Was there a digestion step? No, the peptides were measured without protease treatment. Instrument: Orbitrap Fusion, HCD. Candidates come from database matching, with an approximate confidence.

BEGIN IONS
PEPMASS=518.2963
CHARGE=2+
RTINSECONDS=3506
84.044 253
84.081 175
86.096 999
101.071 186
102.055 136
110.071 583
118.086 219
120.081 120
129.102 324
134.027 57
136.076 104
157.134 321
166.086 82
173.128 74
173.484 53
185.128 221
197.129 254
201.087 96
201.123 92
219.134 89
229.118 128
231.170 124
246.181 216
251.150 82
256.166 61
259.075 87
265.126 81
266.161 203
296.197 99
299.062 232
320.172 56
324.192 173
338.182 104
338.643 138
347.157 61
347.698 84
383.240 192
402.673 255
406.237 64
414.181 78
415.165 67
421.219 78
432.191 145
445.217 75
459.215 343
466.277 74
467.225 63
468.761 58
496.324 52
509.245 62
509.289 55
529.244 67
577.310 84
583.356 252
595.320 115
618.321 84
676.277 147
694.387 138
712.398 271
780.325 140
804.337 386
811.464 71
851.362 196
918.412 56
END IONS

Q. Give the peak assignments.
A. y1 +V (118.086) | y2 +K (246.181) | y3 +H (383.240) | y4 +L (496.324) | y5 +S (583.356) | y6 +E (712.398) | y7 +V (811.464) | y7^2 (406.237) | b3 +(pyro)-QLV (324.192) | y6-H2O (694.387) | y6-H2O^2 (347.698) | a1 (84.044) | a2 (197.129) | a3 (296.197) | prec-H2O^2 (509.289) | int. SLH-H2O (320.172) | int. SLH (338.182) | int. SLHK (466.277) | int. ESLH (467.225) | immonium K-NH3 (84.081) | immonium L/I (86.096) | immonium Q (101.071) | immonium E (102.055) | immonium H (110.071)

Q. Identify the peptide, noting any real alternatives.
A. (pyro)-QLVESLHKV
Assignment confidence: confident
Could also be: none

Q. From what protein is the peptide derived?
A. Nucleoporin p54 (NUP54, Q7Z3B4), residues 208 to 216.

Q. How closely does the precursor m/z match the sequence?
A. m/z (calc) = 518.2953; error = +1.9 ppm.

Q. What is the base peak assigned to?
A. Peak at m/z 86.096, assigned immonium L/I: the immonium ion of leucine or isoleucine.

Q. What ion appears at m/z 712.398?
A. m/z 712.398 is labelled y6, which refers to the last 6 residues (ESLHKV), charge 1+.